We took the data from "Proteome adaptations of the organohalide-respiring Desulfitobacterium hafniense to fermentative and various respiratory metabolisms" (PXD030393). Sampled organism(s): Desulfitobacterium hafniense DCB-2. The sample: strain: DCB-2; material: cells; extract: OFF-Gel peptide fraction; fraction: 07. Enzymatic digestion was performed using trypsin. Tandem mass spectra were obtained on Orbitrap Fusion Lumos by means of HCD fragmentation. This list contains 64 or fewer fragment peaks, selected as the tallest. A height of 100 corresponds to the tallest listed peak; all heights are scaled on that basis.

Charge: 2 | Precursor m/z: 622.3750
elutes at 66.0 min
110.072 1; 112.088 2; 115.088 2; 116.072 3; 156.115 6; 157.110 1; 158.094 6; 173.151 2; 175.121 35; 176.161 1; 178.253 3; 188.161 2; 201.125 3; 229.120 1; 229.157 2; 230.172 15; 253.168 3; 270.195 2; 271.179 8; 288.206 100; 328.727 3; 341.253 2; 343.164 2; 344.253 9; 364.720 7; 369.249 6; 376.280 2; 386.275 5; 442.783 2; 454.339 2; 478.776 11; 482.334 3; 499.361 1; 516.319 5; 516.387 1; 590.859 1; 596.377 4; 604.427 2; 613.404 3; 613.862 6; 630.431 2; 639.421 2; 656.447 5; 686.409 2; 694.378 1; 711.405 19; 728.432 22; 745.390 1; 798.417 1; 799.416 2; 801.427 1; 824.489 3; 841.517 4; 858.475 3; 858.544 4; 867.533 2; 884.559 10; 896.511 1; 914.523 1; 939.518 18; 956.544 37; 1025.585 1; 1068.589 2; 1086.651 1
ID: (+229.16)-RLNDLDIR
Assignment confidence: confident
Modified residues: a TMT 6/10/11-plex tag on the N-terminus; Formula: C50[13C]4H95N16[15N]O16; Calculated monoisotopic mass: 1242.7247 Da; Explained intensity: 78%; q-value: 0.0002; Protein: Threonine--tRNA ligase (thrS, B8FZH0); Protein positions: 560-567; Protein's organism: Desulfitobacterium hafniense; Neutral mass: 1242.735 Da
Fragment assignments:
mz,ion
112.088,imm(R-NH3)
157.110,y1-H2O
158.094,y1-NH3
175.121,y1
201.125,internal-DL-CO
229.120,internal-DL
230.172,cleaved tag
270.195,y2-H2O
271.179,y2-NH3
288.206,y2
343.164,internal-LND
364.720,b4²⁺
386.275,b1
478.776,b6²⁺
482.334,b2-NH3
499.361,b2
516.319,y4
596.377,b3-NH3
613.404,b3
613.862,prec-NH3²⁺
711.405,b4-NH3
728.432,b4
745.390,y6
824.489,b5-NH3
841.517,b5
858.475,y7
939.518,b6-NH3
956.544,b6